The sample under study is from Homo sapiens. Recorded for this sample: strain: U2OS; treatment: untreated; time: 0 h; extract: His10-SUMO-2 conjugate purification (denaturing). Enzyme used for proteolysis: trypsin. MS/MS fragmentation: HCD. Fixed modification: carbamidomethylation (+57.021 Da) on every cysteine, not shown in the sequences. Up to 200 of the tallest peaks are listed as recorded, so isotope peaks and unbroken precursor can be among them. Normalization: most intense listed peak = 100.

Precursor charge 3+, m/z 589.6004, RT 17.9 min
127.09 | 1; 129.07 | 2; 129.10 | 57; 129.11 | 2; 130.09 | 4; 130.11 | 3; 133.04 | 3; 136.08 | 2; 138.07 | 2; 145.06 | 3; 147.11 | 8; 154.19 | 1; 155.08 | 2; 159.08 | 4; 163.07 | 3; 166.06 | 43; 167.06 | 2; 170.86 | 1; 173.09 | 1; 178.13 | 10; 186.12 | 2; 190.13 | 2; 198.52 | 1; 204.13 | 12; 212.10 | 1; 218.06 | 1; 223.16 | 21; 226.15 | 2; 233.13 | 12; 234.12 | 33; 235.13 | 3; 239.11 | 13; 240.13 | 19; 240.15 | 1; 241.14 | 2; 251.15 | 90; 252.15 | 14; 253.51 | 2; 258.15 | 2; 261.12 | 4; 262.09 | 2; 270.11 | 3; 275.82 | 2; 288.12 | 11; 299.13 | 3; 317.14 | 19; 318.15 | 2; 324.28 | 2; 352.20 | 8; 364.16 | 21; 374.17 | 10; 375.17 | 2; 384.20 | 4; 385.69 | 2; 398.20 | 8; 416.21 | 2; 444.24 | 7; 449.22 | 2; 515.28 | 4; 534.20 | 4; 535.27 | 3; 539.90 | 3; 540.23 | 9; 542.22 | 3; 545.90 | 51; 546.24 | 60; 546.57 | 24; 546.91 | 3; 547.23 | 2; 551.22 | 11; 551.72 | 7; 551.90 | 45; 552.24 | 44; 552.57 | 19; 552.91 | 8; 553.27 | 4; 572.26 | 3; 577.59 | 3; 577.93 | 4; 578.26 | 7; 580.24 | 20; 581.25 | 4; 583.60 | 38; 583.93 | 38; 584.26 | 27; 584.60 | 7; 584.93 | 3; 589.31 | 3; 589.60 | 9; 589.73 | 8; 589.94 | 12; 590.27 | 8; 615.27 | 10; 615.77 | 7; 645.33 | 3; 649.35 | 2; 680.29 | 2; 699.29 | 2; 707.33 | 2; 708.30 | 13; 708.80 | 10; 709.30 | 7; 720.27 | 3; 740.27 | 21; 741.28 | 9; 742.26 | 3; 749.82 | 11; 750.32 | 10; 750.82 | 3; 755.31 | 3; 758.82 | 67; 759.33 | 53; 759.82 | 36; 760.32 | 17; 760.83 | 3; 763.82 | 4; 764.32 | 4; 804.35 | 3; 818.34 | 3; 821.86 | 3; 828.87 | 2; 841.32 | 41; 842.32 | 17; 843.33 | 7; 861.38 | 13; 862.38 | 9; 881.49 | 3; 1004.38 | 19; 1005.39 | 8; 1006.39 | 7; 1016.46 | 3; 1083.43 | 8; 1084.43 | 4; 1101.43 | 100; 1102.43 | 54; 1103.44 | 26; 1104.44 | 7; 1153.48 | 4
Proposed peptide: IHTGEKPYTCSECGK - 95%
Cleavages seen: 12 of 14; Neutral mass: 1765.779 Da
Annotated peaks: 129.10 y1-18, 130.09 y1-17, 130.11 y1-18 13C, 133.04 immonium C(cam), 136.08 immonium Y, 147.11 y1, 159.08 int(TG), 186.12 y2-18, 204.13 y2, 218.06 int(CG), 223.16 a2, 226.15 int(KP), 233.13 int(PY-28), 239.11 int(HT), 240.13 int(EK-18), 241.14 int(EK-18) 13C, 251.15 b2, 252.15 b2 13C, 258.15 int(EK), 261.12 int(PY), 262.09 int(TC), 270.11 int(TGE-18), 288.12 int(TGE), 352.20 b3, 364.16 y3, 416.21 int(TGEK), 542.22 y9-18^2+, 551.22 y9^2+, 551.90 y14^3+, 552.24 y14^3+ 13C, 552.57 y14^3+ 13C2, 552.91 y14^3+ 13C3, 580.24 y5, 583.60 p-18^3+, 583.93 p-18^3+ 13C, 584.26 p-18^3+ 13C2, 589.60 p^3+, 589.94 p^3+ 13C, 590.27 p^3+ 13C2, 615.27 y10^2+, 615.77 y10^2+ 13C, 708.30 y12^2+, 708.80 y12^2+ 13C, 709.30 y12^2+ 13C2, 740.27 y6, 749.82 y13-18^2+, 750.32 y13-18^2+ 13C, 750.82 y13-18^2+ 13C2, 758.82 y13^2+, 759.33 y13^2+ 13C, 759.82 y13^2+ 13C2, 760.32 y13^2+ 13C3, 818.34 y14-18^2+, 841.32 y7, 842.32 y7 13C, 1004.38 y8, 1005.39 y8 13C, 1006.39 y8 13C2, 1083.43 y9-18, 1084.43 y9-18 13C, 1101.43 y9, 1102.43 y9 13C, 1103.44 y9 13C2, 1104.44 y9 13C3